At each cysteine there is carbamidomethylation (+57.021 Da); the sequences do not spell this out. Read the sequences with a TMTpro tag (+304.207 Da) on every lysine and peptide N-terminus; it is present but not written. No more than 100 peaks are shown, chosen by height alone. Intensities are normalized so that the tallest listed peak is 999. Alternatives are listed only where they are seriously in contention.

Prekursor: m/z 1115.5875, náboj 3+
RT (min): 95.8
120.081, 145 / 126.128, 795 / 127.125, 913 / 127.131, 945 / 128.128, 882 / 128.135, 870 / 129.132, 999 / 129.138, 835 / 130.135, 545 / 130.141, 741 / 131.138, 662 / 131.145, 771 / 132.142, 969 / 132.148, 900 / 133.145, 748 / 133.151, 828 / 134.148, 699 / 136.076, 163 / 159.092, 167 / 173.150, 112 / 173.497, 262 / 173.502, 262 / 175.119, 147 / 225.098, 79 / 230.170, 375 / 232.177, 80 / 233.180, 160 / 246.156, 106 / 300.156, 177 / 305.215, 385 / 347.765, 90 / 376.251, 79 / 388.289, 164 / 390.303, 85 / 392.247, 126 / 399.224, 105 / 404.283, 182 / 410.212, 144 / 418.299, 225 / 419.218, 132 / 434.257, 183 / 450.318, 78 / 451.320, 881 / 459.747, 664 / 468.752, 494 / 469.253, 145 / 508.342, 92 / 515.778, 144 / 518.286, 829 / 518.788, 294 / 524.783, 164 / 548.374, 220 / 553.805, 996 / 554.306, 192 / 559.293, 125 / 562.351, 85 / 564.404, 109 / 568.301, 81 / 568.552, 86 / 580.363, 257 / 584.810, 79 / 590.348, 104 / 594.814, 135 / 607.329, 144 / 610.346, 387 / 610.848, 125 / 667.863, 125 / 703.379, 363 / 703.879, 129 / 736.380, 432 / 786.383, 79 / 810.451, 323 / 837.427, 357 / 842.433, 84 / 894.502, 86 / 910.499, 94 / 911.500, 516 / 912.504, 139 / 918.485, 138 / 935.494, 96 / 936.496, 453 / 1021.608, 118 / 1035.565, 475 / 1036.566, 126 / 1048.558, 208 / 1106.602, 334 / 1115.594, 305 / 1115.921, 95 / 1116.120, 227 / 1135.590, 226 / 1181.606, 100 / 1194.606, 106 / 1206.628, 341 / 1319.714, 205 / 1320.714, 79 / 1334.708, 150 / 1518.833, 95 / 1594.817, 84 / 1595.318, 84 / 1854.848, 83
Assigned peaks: 451.320 (y1); 580.363 (y2); 810.451 (y4); 911.500 (y5); 1048.558 (y6); 524.783 (y6++); 1135.590 (y7); 568.301 (y7++); 1206.628 (y8); 1319.714 (y9); 392.247 (b1); 736.380 (b4); 837.427 (b5); 936.496 (b6); 1035.565 (b7); 1106.602 (b8); 1334.708 (b10); 1518.833 (b12); 562.351 (y2-H2O); 515.778 (y6-H2O++); 559.293 (y7-H2O++); 594.814 (y8-H2O++); 918.485 (b6-H2O); 1115.594 (parent+++); 300.156 (int ALD); 399.224 (int VALD); 136.076 (Y immonium); 159.092 (W immonium); 305.215 (whole tag); 126.128 (tag reporter); 127.125 (tag reporter); 127.131 (tag reporter); 128.128 (tag reporter); 128.135 (tag reporter); 129.132 (tag reporter); 129.138 (tag reporter); 130.135 (tag reporter); 130.141 (tag reporter); 131.138 (tag reporter); 131.145 (tag reporter); 132.142 (tag reporter); 132.148 (tag reporter); 133.145 (tag reporter); 133.151 (tag reporter); 134.148 (tag reporter); 912.504 (y5 13C); 1036.566 (b7 13C); 1115.921 (parent+++ 13C); 1320.714 (y9 13C)
Peptide: STQDTVVALDALSAYWIASHTTEEK - confident, 99%
Chemical formula: C136[13C]14H236N32[15N]4O49
Calculated monoisotopic mass: 3343.7433 Da
Explained intensity: 68%
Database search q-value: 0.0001
Measured neutral mass: 3343.741 Da
Order not fixed by the main ion series: T2-D4, L9-D10, A11-L12, S13-W16, T22-E23

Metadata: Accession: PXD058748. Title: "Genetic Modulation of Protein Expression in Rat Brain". The biological material was derived from Rattus norvegicus. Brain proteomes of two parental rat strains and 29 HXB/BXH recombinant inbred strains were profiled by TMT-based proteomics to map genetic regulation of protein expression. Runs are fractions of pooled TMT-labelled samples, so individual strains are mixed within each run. The sample: material: whole brain. Proteins were digested with trypsin. Instrument and fragmentation method: Orbitrap Fusion, HCD.